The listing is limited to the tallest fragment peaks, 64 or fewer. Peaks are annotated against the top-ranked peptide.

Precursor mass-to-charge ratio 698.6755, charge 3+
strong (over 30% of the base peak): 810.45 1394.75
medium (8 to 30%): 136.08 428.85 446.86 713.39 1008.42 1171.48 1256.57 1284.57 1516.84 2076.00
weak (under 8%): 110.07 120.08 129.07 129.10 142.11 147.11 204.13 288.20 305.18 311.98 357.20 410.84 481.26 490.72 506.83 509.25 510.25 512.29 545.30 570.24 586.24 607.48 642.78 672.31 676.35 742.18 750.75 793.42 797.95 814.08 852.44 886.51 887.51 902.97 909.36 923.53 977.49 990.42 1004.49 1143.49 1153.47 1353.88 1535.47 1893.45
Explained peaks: none
Peptide candidates: no confident match

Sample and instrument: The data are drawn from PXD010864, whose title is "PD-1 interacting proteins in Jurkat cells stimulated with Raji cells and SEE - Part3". Species sampled: Homo sapiens. Digestion protease: trypsin. Acquisition instrument: Orbitrap Fusion Lumos. Fragment m/z values are singly charged equivalents where a charge could be assigned, and as recorded otherwise.